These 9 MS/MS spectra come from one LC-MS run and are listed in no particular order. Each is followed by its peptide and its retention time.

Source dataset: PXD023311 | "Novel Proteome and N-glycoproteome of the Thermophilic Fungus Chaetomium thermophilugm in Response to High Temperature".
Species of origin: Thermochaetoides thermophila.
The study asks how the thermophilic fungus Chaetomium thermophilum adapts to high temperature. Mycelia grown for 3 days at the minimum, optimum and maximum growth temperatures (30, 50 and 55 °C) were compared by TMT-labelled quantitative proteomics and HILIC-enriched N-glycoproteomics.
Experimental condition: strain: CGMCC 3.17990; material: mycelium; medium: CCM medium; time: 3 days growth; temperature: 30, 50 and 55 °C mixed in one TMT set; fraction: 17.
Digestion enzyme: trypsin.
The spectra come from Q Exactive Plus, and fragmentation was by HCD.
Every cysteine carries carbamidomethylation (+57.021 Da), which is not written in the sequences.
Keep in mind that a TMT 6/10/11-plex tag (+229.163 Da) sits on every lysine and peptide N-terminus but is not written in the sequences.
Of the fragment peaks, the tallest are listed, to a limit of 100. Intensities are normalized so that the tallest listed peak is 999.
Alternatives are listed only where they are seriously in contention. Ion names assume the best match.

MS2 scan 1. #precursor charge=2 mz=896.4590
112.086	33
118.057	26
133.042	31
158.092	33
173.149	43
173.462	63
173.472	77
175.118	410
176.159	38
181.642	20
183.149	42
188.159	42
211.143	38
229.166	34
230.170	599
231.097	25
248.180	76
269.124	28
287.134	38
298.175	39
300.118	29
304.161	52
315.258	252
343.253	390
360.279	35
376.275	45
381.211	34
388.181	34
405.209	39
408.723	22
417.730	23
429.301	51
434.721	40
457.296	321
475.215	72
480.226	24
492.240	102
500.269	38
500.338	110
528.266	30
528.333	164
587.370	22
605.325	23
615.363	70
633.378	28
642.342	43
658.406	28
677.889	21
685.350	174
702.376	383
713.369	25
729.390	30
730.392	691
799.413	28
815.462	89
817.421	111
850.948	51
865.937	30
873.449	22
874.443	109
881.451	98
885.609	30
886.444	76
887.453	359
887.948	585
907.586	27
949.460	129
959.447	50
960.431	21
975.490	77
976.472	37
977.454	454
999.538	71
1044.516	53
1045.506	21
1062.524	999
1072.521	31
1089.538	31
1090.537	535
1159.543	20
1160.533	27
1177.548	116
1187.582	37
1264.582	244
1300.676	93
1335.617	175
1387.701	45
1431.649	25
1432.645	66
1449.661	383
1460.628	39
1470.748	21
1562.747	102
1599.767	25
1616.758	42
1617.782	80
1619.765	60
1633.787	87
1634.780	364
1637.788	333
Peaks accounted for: y1 175.118, y2 304.161, y3 405.209, y4 492.240, y5 605.325, y6 702.376, y7 815.462, y8 975.490, y9 1062.524, y10 1177.548, y11 1264.582, y12 1335.617, y13 1449.661, b1 343.253, b2 457.296, b3 528.333, b4 615.363, b5 730.392, b6 817.421, b7 977.454, b8 1090.537, b9 1187.582, b10 1300.676, b11 1387.701, b13 1617.782, y1-NH3 158.092, y2-NH3 287.134, y3-NH3 388.181, y4-NH3 475.215, y6-NH3 685.350, y9-H2O 1044.516, y10-H2O 1159.543, y13-H2O 1431.649, y13-NH3 1432.645, b5-NH3 713.369, b6-H2O 799.413, b7-H2O 959.447, b7-NH3 960.431, b8-H2O 1072.521, b12-H2O 1470.748, a1 315.258, a2 429.301, a3 500.338, a4 587.370, a7 949.460, p-H2O 2+ 887.453, p-NH3 2+ 887.948, internal-LP-CO 183.149, internal-LP 211.143, internal-TE 231.097, internal-PLS 298.175, internal-PLSTE 528.266, imm. R-NH3 112.086, imm. C(cam) 133.042, cleaved tag 230.170
Plausible peptides:
#1 LNASDSCLPLSTER (confident, 99%)
RT (min): 20.6

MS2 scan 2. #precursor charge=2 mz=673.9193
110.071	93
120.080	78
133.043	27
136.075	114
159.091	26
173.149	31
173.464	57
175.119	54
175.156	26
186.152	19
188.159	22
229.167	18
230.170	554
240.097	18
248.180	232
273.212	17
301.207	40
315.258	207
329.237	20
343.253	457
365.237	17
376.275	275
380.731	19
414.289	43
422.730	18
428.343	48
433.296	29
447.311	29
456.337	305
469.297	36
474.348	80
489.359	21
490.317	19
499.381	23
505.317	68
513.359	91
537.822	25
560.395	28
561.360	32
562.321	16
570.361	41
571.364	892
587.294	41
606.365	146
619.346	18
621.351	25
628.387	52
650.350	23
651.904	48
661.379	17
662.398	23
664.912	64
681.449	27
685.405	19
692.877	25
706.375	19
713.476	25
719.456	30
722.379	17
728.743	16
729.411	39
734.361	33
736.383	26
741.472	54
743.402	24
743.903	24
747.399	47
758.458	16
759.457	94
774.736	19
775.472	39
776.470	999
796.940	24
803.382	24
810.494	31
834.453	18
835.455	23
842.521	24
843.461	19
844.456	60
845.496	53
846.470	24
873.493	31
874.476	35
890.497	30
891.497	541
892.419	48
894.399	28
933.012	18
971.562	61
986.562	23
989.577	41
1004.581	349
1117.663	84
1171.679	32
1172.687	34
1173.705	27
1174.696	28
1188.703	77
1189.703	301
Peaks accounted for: y1 376.275, y2 505.317, y3 606.365, y4 719.456, y5 776.470, y6 891.497, y7 1004.581, b1 343.253, b2 456.337, b3 571.364, b4 628.387, b5 741.472, b6 842.521, b7 971.562, y5-H2O 758.458, y6-H2O 873.493, y6-NH3 874.476, y7-H2O 986.562, a1 315.258, a2 428.343, a5 713.476, p-H2O 2+ 664.912, cleaved tag 230.170
Plausible peptides:
#1 IIDGITEK (confident, 99%)
RT (min): 22.3

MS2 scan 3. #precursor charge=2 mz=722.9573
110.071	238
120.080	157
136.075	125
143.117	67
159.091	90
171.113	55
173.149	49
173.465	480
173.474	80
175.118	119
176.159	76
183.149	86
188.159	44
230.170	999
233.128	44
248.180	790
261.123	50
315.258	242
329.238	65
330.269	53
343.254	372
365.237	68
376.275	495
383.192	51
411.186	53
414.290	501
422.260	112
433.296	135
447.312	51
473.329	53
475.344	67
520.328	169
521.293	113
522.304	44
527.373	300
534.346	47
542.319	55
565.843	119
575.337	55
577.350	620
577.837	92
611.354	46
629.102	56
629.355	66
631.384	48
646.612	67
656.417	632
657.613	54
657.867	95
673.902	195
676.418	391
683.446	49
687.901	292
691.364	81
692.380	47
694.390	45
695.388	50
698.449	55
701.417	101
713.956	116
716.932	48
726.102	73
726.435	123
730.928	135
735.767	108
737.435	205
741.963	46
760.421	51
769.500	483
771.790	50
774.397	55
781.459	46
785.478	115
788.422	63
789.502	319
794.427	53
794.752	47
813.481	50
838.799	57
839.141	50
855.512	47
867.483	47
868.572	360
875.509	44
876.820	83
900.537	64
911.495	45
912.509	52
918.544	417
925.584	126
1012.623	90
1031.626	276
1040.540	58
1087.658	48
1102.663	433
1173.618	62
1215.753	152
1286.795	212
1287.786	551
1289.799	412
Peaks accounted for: y1 376.275, y2 433.296, y3 520.328, y4 577.350, y5 676.418, y6 789.502, y7 918.544, y8 1031.626, y9 1102.663, b1 343.254, b2 414.290, b3 527.373, b4 656.417, b5 769.500, b6 868.572, b7 925.584, b8 1012.623, y7-H2O 900.537, a1 315.258, p-H2O 2+ 713.956, cleaved tag 230.170
Plausible peptides:
#1 LAIELVGSGK (confident, 99%)
RT (min): 27.8

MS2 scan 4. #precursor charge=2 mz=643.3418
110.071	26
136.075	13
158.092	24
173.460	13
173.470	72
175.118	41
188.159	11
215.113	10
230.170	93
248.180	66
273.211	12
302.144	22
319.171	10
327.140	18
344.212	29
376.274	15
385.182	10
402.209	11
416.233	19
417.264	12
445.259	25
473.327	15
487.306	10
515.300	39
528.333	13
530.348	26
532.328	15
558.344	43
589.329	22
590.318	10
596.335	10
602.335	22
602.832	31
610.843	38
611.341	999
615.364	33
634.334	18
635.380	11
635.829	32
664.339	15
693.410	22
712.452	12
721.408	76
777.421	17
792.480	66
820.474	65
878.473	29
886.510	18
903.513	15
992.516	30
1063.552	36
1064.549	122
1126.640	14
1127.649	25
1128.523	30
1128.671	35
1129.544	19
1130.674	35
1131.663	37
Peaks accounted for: y1 175.118, y3 319.171, b1 344.212, b2 445.259, b3 558.344, b4 721.408, b5 820.474, y1-NH3 158.092, y2-NH3 215.113, y3-NH3 302.144, y4-CH4SO 402.209, y6-CH4SO 664.339, y7-CH4SO 777.421, y8-CH4SO 878.473, b6-CH4SO 903.513, a2 417.264, a3 530.348, a4 693.410, a5 792.480, p-CH4SO 2+ 611.341, p-H2O 2+ 634.334, imm. Y 136.075, cleaved tag 230.170
Plausible peptides:
#1 NTIYVM[+15.9949]SGR (confident, 99%)
RT (min): 12.6

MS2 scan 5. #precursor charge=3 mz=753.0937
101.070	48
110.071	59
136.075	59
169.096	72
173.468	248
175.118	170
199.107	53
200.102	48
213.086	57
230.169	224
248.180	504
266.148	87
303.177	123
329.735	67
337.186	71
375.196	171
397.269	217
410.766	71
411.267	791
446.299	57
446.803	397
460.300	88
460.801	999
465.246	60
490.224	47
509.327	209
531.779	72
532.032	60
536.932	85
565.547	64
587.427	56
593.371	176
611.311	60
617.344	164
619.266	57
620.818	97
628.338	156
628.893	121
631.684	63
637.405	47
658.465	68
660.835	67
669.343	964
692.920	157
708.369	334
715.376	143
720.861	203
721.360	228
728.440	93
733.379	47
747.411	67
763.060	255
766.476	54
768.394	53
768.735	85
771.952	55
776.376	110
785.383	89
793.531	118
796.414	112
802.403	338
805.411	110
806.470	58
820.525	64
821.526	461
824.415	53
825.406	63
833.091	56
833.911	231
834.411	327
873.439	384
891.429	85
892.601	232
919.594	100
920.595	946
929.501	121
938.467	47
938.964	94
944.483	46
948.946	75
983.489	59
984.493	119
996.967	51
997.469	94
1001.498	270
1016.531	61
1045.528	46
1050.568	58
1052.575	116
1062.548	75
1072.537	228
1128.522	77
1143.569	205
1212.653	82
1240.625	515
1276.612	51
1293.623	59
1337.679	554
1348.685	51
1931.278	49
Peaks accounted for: y1 175.118, y2 303.177, y4 2+ 266.148, y5 628.338, y6 715.376, y7 802.403, y8 873.439, y9 1001.498, y10 1072.537, y11 1143.569, y12 1240.625, y12 2+ 620.818, y13 1337.679, y13 2+ 669.343, b1 587.427, b2 658.465, b2 2+ 329.735, b3 821.526, b3 2+ 411.267, b4 920.595, b4 2+ 460.801, b5 2+ 509.327, b7 2+ 593.371, b8 2+ 628.893, b9 2+ 692.920, b10 2+ 728.440, b11 2+ 771.952, y5-NH3 611.311, y7-NH3 785.383, y9-H2O 983.489, y13-NH3 2+ 660.835, b12-H2O 2+ 806.470, a3 793.531, a4 892.601, p-NH3 3+ 747.411, internal-PA 169.096, internal-AQ 200.102, internal-PPAA 337.186, internal-PPAAQ 465.246, imm. Q 101.070, imm. Y 136.075, cleaved tag 230.169
Plausible peptides:
#1 KAYVPPAAQASSPVEQR (confident, 99%)
RT (min): 13.9

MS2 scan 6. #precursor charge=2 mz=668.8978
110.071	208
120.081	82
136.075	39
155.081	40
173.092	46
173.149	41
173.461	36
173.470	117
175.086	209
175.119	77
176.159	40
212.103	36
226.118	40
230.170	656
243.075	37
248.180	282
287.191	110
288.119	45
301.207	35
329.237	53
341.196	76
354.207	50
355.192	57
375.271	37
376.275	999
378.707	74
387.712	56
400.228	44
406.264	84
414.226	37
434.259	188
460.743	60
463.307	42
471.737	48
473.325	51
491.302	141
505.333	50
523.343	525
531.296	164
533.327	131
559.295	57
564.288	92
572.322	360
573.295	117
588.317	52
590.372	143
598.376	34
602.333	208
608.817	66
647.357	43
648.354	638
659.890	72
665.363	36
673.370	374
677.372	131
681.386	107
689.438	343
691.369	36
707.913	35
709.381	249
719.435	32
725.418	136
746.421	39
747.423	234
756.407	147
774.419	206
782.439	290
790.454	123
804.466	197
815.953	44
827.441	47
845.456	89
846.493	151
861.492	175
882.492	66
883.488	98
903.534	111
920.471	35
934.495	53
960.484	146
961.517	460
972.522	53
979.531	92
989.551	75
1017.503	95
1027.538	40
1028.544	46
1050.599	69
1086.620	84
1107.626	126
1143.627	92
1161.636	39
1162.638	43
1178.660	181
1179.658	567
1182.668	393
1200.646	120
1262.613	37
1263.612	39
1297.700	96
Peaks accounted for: y1 376.275, y2 491.302, y3 590.372, y4 689.438, y5 804.466, y6 903.534, y7 1050.599, b1 287.191, b2 434.259, b3 533.327, b4 648.354, b5 747.423, b6 846.493, b7 961.517, a2 406.264, a3 505.333, p-H2O 2+ 659.890, imm. F 120.081, cleaved tag 230.170
Plausible peptides:
#1 GFVDVVDK (confident, 99%)
RT (min): 23.4

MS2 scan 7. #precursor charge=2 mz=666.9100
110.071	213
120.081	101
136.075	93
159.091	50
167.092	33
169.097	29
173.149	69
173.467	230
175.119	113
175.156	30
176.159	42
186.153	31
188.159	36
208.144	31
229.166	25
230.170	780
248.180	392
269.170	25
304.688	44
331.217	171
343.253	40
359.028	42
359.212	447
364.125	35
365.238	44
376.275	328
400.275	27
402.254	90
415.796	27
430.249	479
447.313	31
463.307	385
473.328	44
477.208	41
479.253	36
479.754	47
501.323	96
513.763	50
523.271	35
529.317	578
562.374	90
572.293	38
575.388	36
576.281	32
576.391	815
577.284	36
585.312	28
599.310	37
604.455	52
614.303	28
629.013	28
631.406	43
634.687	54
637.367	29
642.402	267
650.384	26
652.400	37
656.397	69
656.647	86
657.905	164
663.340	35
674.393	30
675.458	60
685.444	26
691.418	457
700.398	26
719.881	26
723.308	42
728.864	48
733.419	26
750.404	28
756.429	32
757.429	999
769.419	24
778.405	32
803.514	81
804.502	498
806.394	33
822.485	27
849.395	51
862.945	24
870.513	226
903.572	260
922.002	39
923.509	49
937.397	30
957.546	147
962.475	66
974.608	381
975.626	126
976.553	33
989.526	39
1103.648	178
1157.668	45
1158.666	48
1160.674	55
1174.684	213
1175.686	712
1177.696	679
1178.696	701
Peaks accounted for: y1 376.275, y2 463.307, y3 576.391, y4 691.418, y5 804.502, y6 903.572, y7 974.608, b1 359.212, b2 430.249, b3 529.317, b4 642.402, b5 757.429, b6 870.513, b7 957.546, y4-NH3 674.393, a1 331.217, a2 402.254, a3 501.323, p-H2O 2+ 657.905, cleaved tag 230.170
Plausible peptides:
#1 EAVLDLSK (confident, 99%)
RT (min): 22.5

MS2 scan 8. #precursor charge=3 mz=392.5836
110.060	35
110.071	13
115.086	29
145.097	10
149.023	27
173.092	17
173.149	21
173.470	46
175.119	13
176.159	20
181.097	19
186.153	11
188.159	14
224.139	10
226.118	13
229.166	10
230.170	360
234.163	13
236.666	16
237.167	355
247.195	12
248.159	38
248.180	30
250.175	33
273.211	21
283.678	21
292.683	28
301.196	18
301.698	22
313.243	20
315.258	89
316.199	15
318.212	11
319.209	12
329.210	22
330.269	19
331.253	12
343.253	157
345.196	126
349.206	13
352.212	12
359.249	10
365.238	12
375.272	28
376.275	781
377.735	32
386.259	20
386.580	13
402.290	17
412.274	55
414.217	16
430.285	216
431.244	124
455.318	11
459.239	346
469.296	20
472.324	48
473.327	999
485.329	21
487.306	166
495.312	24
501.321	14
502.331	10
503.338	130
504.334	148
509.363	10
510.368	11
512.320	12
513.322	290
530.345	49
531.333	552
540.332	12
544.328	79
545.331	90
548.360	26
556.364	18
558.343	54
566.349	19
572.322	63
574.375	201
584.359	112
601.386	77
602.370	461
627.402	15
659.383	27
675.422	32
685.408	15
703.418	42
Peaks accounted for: y1 376.275, y2 473.327, y2 2+ 237.167, y3 574.375, b1 343.253, b2 430.285, b3 531.333, b4 602.370, b5 703.418, y1-NH3 359.249, y2-H2O 455.318, y3-H2O 556.364, y4-H2O 627.402, b2-H2O 412.274, b3-H2O 513.322, b4-H2O 584.359, b5-H2O 685.408, a1 315.258, a2 402.290, a3 503.338, a5 675.422, p-H2O 3+ 386.580, internal-TA-CO 145.097, internal-TA 173.092, cleaved tag 230.170
Plausible peptides:
#1 ISTATPK (confident, 99%)
RT (min): 13.0

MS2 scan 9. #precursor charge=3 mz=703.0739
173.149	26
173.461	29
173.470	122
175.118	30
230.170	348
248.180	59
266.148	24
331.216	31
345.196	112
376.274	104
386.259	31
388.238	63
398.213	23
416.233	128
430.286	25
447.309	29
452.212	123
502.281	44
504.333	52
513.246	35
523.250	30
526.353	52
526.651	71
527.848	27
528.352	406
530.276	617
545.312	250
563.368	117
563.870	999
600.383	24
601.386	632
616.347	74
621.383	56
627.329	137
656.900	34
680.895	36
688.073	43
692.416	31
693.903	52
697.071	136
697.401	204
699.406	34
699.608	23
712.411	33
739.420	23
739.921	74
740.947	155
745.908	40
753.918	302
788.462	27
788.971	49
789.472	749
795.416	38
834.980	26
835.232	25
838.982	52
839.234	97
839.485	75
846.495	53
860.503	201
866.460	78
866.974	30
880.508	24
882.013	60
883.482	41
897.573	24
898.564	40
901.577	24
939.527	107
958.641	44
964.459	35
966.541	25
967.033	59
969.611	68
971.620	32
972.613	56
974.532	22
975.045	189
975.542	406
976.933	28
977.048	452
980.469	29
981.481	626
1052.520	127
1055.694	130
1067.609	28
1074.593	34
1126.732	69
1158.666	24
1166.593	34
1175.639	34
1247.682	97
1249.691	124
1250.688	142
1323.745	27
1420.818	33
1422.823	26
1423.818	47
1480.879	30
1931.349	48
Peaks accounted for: y1 376.274, y2 447.309, y3 504.333, y4 601.386, y5 958.641, y6 1055.694, y6 2+ 528.352, y7 1126.732, y7 2+ 563.870, y8 2+ 621.383, y9 2+ 656.900, y10 2+ 692.416, y11 1480.879, y11 2+ 740.947, y12 2+ 789.472, y12 3+ 526.651, y13 2+ 846.495, y14 2+ 882.013, b1 345.196, b2 416.233, b3 530.276, b4 627.329, b6 795.416, b7 866.460, b8 981.481, b9 1052.520, b11 2+ 753.918, y2-NH3 430.286, b3-NH3 513.246, b8-NH3 964.459, a2 388.238, a3 502.281, p-H2O 3+ 697.071, p-NH3 3+ 697.401, internal-PPA 266.148, internal-PPAAD 452.212, internal-PPAADA 523.250, internal-APK 526.353, cleaved tag 230.170
Plausible peptides:
#1 DANPPAADAPKPGAK (confident, 99%)
RT (min): 11.3